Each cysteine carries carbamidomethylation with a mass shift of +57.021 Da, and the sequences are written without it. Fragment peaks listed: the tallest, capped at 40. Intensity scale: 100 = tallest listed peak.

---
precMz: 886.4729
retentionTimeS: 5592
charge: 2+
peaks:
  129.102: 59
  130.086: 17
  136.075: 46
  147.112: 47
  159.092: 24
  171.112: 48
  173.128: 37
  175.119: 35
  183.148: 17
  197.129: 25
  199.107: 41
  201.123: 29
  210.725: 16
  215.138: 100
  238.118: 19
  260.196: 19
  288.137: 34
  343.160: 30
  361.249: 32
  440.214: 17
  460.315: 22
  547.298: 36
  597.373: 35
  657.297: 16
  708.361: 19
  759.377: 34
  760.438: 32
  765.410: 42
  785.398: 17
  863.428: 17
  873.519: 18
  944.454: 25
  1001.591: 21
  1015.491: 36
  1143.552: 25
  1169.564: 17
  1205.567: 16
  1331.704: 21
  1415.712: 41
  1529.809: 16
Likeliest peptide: EIPTGSWQLYHVTLK
How sure: 0.99
Mods: none
Molecular formula: C83H126N20O23
Mass error: +0.4 ppm
Matched intensity: 68%
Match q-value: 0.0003
Residues whose order the peaks leave open: E1-I2, P3-T4, G5-W7
Identified fragments: a2 215.138, y1-H2O 129.102, internal-PT-CO 171.112, y1 147.112, imm. Y 136.075, y13^2 765.410, internal-PT 199.107, y12-NH3 1415.712, internal-VT-CO 173.128, y5 597.373, y3 361.249, y6 760.438, internal-PTGS 343.160, internal-VT 201.123, imm. W 159.092, y4 460.315, y8 1001.591, y11 1331.704, y12-NH3^2 708.361, y2 260.196, y7 873.519, y1-NH3 130.086, internal-PTGSWQ 657.297, y13 1529.809

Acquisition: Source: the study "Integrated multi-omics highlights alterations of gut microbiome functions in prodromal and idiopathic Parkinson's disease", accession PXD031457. Experimental condition: organism: human gut metagenome; material: feces. Enzymatic digestion was performed using trypsin. These spectra were measured on Q Exactive HF.